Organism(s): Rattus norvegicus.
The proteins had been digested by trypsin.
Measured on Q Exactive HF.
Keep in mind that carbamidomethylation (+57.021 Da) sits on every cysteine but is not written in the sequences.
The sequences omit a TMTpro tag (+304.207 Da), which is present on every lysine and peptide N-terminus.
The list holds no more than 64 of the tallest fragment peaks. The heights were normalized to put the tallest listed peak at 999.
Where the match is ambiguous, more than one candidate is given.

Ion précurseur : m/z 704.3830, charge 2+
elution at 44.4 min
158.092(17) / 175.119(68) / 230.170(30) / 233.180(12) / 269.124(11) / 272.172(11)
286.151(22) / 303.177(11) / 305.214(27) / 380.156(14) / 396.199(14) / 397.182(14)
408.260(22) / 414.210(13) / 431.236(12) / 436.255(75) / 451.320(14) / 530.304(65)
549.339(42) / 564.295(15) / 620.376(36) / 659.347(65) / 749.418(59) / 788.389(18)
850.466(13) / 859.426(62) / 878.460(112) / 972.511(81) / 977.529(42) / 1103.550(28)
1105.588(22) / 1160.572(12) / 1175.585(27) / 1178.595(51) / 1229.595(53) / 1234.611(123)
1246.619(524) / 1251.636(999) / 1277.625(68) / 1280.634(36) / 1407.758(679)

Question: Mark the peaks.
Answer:
175.119,y1 +R
303.177,y2 +Q
431.236,y3 +Q
530.304,y4 +V
659.347,y5 +E
788.389,y6 +E
859.426,y7 +A
972.511,y8 +I
436.255,b1 +M
549.339,b2 +I
620.376,b3 +A
749.418,b4 +E
878.460,b5 +E
977.529,b6 +V
1105.588,b7 +Q
158.092,y1-NH3
286.151,y2-NH3
414.210,y3-NH3
408.260,a1
850.466,a5
1407.758,p
305.214,intact tag

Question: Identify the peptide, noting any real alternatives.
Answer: MIAEEVQQR
Match probability: 0.99

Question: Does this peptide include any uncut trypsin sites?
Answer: The peptide contains none.